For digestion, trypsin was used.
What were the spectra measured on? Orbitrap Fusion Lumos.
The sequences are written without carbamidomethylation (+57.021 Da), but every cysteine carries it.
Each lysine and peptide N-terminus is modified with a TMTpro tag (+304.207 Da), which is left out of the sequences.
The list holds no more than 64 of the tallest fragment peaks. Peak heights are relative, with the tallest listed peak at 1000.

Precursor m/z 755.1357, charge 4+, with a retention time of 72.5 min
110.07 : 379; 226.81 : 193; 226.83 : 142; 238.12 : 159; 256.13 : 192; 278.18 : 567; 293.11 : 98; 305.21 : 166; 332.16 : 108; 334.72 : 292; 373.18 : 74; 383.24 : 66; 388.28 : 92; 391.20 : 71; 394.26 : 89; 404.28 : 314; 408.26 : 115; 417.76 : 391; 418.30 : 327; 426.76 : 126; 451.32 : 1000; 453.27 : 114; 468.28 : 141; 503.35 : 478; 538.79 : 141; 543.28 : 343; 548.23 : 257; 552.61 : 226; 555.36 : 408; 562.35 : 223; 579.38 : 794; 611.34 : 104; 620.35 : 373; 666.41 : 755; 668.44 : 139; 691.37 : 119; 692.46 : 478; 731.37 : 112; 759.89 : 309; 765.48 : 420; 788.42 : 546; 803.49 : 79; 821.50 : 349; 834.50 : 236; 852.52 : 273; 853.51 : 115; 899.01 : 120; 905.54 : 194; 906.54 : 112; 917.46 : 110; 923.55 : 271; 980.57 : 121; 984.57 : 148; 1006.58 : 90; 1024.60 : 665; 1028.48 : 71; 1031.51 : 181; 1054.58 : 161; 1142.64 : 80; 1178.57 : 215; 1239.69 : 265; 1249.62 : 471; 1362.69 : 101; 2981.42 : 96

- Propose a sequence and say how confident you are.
  IHLFM(ox)GGVGNDGHIAFNEPASSLASR (almost certain)

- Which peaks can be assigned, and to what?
  110.07 = immonium H; 238.12 = internal PAS-H2O; 256.13 = internal PAS; 278.18 = b2++; 305.21 = intact tag; 334.72 = b3++; 408.26 = b4++; 418.30 = b1; 538.79 = b7++; 552.61 = b13+++; 555.36 = b2; 668.44 = b3; 691.37 = y7; 731.37 = b11++; 759.89 = b12++; 788.42 = y8; 917.46 = y9; 1028.48 = y21++; 1031.51 = y10; 1178.57 = y11; 1249.62 = y12; 1362.69 = y13
Apparently also in the isolation window: VVYVSATPGTYELQK [z=3] - 451.32 = y1; 503.35 = b2; 579.38 = y2; 666.41 = b3; 692.46 = y3; 765.48 = b4; 821.50 = y4; 852.52 = b5; 923.55 = b6; 984.57 = y5; 1024.60 = b7; 1142.64 = y7; 1239.69 = y8